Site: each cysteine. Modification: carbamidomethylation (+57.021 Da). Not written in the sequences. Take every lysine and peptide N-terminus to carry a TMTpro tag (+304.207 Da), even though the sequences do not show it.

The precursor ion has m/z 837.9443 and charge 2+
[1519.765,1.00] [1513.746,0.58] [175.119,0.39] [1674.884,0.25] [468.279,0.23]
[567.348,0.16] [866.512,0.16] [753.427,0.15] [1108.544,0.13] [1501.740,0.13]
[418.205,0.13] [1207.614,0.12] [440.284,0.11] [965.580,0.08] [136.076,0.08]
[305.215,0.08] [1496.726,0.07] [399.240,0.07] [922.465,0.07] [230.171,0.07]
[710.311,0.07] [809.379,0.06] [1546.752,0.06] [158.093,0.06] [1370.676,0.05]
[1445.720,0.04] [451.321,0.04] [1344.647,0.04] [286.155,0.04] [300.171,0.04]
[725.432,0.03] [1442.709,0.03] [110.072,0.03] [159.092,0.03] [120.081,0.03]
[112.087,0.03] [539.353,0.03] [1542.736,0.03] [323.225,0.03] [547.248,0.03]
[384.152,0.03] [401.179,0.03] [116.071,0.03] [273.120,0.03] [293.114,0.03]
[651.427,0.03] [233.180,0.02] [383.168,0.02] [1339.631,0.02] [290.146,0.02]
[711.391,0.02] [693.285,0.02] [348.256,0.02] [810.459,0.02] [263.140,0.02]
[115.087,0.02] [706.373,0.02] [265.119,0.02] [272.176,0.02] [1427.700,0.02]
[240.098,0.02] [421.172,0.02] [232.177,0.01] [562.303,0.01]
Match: YVWLVYEQDR - 99%
Modified residues: only the fixed ones
Share of listed intensity explained: 53%
Protein match: Phosphatidylethanolamine-binding protein 1 (PEBP1, P30086)
Measured neutral mass: 1673.874 Da
Order not fixed by the main ion series: none
What each peak is: 175.119: y1 | 1674.884: parent | 468.279: b1 | 567.348: b2 | 866.512: b4 | 753.427: b3 | 1108.544: y8 | 418.205: y3 | 1207.614: y9 | 440.284: a1 | 965.580: b5 | 136.076: Imm-Y | 305.215: whole tag | 399.240: int VWL | 922.465: y7 | 710.311: y5 | 809.379: y6 | 158.093: y1-NH3 | 286.155: int VW | 300.171: int WL | 725.432: a3 | 159.092: Imm-W | 112.087: Imm-R-NH3 | 539.353: a2 | 547.248: y4 | 401.179: y3-NH3 | 273.120: y2-NH3 | 293.114: int YE | 290.146: y2 | 693.285: y5-NH3 | 263.140: int VY | 265.119: int YE-CO | 272.176: int WL-CO | 421.172: int YEQ | 562.303: int WLVY

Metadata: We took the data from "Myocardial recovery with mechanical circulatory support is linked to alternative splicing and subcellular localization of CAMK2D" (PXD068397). The sample was prepared from Homo sapiens. The protease used was trypsin. Note that the instrument was Q Exactive HF-X. Note that fragments of known charge are reported as if singly charged.